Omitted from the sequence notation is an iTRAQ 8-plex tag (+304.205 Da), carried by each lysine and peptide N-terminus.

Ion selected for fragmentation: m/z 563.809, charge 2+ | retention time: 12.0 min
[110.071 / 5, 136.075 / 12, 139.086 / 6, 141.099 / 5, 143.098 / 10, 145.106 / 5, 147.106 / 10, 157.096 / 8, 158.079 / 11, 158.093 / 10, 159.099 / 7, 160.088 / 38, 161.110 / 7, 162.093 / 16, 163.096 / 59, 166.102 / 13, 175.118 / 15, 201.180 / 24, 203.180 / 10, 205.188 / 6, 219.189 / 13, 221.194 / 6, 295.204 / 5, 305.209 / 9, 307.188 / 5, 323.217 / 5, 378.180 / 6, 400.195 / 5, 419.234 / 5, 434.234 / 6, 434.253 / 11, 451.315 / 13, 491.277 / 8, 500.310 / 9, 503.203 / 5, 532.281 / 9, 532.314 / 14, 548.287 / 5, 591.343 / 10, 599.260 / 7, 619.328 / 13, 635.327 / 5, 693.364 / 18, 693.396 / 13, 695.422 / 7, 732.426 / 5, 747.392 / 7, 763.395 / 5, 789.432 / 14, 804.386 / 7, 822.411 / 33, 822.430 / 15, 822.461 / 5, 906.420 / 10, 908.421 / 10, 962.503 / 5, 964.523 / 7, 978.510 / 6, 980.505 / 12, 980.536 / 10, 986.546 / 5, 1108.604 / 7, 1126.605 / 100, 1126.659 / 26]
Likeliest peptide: EGGALGYR
Probability: 90%
Modifications: only the fixed ones
Elemental formula: C42[13C]7H79N14[15N]O15
Theoretical neutral mass: 1125.6085 Da
Bonds covered: 7 of 7
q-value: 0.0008
Protein: Large ribosomal subunit protein uL30 (rpl30p, A0A097QTG2)
Ions assigned:
* 136.075 = immonium Y
* 158.093 = y1-NH3
* 175.118 = y1
* 305.209 = cleaved tag
* 378.180 = y3-NH3
* 434.253 = b1
* 491.277 = b2
* 548.287 = b3
* 619.328 = b4
* 693.364 = y7
* 732.426 = b5
* 789.432 = b6
* 1126.605 = p

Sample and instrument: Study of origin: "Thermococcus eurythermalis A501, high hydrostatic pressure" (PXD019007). Species sampled: Thermococcus eurythermalis. Quantitative proteomics of the hyperthermophilic, piezophilic archaeon Thermococcus eurythermalis A501 under extreme stresses, here high hydrostatic pressure. Cells grown at 40 MPa (at 85°C and 95°C) were compared with the optimal condition (85°C, pH 7, 2.3% NaCl, 10 MPa), using quadruplicate cultures and 8-plex iTRAQ labelling. Sample details: strain: A501; material: cells; medium: Thermococcales rich medium; genome: CP008887-CP008888. The digest was prepared with trypsin. Analysis was carried out on TripleTOF 5600.